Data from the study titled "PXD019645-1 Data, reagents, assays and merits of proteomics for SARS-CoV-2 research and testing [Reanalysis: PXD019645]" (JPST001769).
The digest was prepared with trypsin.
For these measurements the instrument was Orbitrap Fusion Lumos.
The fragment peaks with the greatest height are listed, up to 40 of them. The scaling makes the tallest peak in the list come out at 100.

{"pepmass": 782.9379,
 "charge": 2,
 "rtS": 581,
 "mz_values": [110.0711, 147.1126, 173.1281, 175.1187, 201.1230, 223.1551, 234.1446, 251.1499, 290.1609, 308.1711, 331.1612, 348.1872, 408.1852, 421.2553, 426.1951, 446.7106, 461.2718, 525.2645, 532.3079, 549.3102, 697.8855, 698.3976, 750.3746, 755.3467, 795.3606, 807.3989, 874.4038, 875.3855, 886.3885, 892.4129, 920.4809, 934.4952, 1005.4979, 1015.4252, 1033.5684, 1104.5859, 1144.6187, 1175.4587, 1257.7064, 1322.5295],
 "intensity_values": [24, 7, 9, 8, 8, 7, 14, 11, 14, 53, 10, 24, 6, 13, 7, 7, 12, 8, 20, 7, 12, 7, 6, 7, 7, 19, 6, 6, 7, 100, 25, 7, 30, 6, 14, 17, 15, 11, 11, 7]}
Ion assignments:
imm(H): 110.07
y1: 147.11
int(HL-CO): 223.16
y2: 234.14
int(HL): 251.15
b3-H2O: 290.16
b3: 308.17
y3-NH3: 331.16
y3: 348.19
b4: 421.26
y4: 461.27
y5: 532.31
b5: 549.31
y12^2: 697.89
b7: 807.40
b8: 920.48
b9: 1033.57
y10: 1144.62
y11: 1257.71
Sequence: AVHLQEELIAINSK
Conf.: 99%
Also possible: none in contention
Modified residues: none; Intensity explained: 53%; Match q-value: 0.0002; Order not shown by the fragments: A1-V2